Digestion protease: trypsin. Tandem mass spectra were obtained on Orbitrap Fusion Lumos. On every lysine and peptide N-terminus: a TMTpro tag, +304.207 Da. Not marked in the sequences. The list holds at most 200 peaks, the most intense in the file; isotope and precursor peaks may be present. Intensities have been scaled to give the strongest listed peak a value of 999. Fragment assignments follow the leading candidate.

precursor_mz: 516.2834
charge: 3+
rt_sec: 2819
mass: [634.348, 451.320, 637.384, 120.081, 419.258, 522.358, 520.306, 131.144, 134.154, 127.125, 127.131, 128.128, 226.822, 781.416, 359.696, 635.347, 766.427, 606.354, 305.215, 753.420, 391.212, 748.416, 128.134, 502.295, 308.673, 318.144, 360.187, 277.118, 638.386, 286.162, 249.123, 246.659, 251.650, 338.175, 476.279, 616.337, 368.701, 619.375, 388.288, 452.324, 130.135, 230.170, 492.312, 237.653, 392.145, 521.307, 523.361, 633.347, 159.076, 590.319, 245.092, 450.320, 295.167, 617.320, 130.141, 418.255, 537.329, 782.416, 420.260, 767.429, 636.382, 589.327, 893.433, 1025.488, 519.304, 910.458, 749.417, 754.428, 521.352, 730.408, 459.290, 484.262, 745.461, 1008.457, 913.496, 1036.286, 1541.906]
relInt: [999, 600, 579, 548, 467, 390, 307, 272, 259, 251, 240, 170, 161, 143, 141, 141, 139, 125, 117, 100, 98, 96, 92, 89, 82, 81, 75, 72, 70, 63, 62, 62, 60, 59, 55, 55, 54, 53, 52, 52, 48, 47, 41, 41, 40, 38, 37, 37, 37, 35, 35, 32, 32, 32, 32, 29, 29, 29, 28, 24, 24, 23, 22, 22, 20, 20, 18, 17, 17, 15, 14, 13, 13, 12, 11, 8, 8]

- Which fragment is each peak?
  451.320 (y1), 522.358 (y2), 637.384 (y3), 766.427 (y4), 913.496 (y5), 419.258 (b1), 520.306 (b2), 634.348 (b3), 781.416 (b4), 910.458 (b5), 1025.488 (b6), 619.375 (y3-H2O), 748.416 (y4-H2O), 502.295 (b2-H2O), 616.337 (b3-H2O), 617.320 (b3-NH3), 893.433 (b5-NH3), 1008.457 (b6-NH3), 492.312 (a2), 606.354 (a3), 753.420 (a4), 249.123 (internal FE-CO), 277.118 (internal FE), 392.145 (internal FED), 120.081 (imm(F)), 305.215 (cleaved tag), 127.125 (reporter ion), 127.131 (reporter ion), 128.128 (reporter ion), 128.134 (reporter ion), 130.135 (reporter ion), 130.141 (reporter ion), 131.144 (reporter ion), 134.154 (reporter ion), 420.260 (b1 13C), 452.324 (y1 13C), 521.307 (b2 13C), 523.361 (y2 13C), 635.347 (b3 13C), 638.386 (y3 13C), 749.417 (y4-H2O 13C), 754.428 (a4 13C), 767.429 (y4 13C), 782.416 (b4 13C)

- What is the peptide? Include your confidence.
  NTNFEDAK
Confidence: 0.99
Alternatives: -

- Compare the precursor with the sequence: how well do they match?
  The deviation from the calculated m/z of 516.2834 is 0.0 ppm.